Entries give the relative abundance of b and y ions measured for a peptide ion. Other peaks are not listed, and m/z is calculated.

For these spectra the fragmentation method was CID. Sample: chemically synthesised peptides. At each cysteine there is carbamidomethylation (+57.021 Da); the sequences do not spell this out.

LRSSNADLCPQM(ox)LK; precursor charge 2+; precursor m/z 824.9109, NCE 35
    260.197|1.6 (y2)
    270.192|1.5 (b2)
    357.224|2.2 (b3)
    407.232|6.7 (y3)
    429.227|0.4 (b8(2+))
    444.257|1.4 (b4)
    453.233|0.5 (y7(2+))
    509.243|1.4 (b9(2+))
    535.291|3.0 (y4)
    546.265|2.1 (y9(2+))
    558.299|4.3 (b5)
    603.286|3.3 (y10(2+))
    621.798|2.6 (b11(2+))
    629.337|7.7 (b6)
    632.344|41.7 (y5)
    690.318|2.5 (y12(2+))
    695.316|19.8 (b12(2+))
    744.363|100.0 (b7)
    751.858|13.3 (b13(2+))
    768.369|3.9 (y13(2+))
    857.448|23.1 (b8)
    905.458|56.2 (y7)
    1017.478|74.0 (b9)
    1020.485|6.0 (y8)
    1091.522|3.4 (y9)
    1114.531|2.0 (b10)
    1205.565|0.9 (y10)
    1242.590|11.5 (b11)
    1292.597|0.9 (y11)
    1379.629|5.4 (y12)
    1389.625|11.1 (b12)
    1502.709|6.4 (b13)

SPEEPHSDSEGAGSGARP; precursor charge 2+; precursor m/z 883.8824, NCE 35
    272.172|1.5 (y2)
    314.135|5.7 (b3)
    343.209|0.3 (y3)
    400.230|3.2 (y4)
    401.196|0.9 (y9(2+))
    443.177|14.6 (b4)
    444.712|0.7 (y10(2+))
    487.262|2.7 (y5)
    502.226|0.2 (y11(2+))
    540.230|1.5 (b5)
    544.284|14.6 (y6)
    548.215|2.2 (b10(2+))
    612.244|0.3 (b12(2+))
    614.271|22.9 (y13(2+))
    615.321|9.6 (y7)
    662.797|57.7 (y14(2+))
    672.342|27.4 (y8)
    677.289|9.1 (b6)
    727.319|19.1 (y15(2+))
    764.321|3.4 (b7)
    791.840|25.2 (y16(2+))
    801.385|7.5 (y9)
    826.351|44.5 (b17(2+))
    840.366|10.8 (y17(2+))
    888.417|14.6 (y10)
    966.380|4.0 (b9)
    1003.444|18.3 (y11)
    1090.476|51.3 (y12)
    1095.422|13.6 (b10)
    1152.444|1.7 (b11)
    1223.481|8.2 (b12)
    1227.535|11.0 (y13)
    1280.503|3.1 (b13)
    1324.588|100.0 (y14)
    1367.535|2.2 (b14)
    1453.630|8.1 (y15)
    1495.593|2.6 (b16)
    1582.673|1.5 (y16)

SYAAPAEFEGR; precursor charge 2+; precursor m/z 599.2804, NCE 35
    175.119|0.1 (y1)
    232.140|0.9 (y2)
    251.103|13.8 (b2)
    319.151|0.1 (y5(2+))
    322.140|31.8 (b3)
    354.669|0.1 (y6(2+))
    361.183|1.1 (y3)
    393.177|29.4 (b4)
    403.196|9.1 (y7(2+))
    438.714|6.3 (y8(2+))
    474.233|3.4 (y9(2+))
    490.230|0.8 (b5)
    508.251|3.9 (y4)
    555.764|0.7 (y10(2+))
    561.267|0.9 (b6)
    637.294|1.8 (y5)
    690.309|2.2 (b7)
    708.331|1.8 (y6)
    805.384|100.0 (y7)
    837.378|0.6 (b8)
    876.421|14.2 (y8)
    947.458|22.0 (y9)
    966.420|1.3 (b9)
    1023.442|0.2 (b10)

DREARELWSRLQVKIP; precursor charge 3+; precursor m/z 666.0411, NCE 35
    201.093|4.2 (b3(2+))
    229.155|13.2 (y2)
    272.135|11.4 (b2)
    292.692|1.1 (y5(2+))
    314.662|2.9 (b5(2+))
    349.234|0.6 (y6(2+))
    357.250|3.2 (y3)
    379.183|16.6 (b6(2+))
    401.178|10.2 (b3)
    427.285|16.8 (y7(2+))
    456.318|4.6 (y4)
    472.215|11.3 (b4)
    563.840|7.3 (y9(2+))
    572.281|11.5 (b9(2+))
    584.377|92.9 (y5)
    620.382|16.9 (y10(2+))
    650.331|43.1 (b10(2+))
    684.904|6.0 (y11(2+))
    706.873|6.4 (b11(2+))
    757.359|6.9 (b6)
    762.954|22.1 (y12(2+))
    798.473|40.7 (y13(2+))
    820.437|19.7 (b13(2+))
    853.562|2.4 (y7)
    862.994|13.5 (y14(2+))
    870.443|1.0 (b7)
    884.484|63.2 (b14(2+))
    941.026|100.0 (b15(2+))
    941.044|100.0 (y15(2+))
    1056.522|0.7 (b8)
    1126.673|2.7 (y9)
    1143.554|1.1 (b9)
    1239.757|2.6 (y10)
    1368.800|1.0 (y11)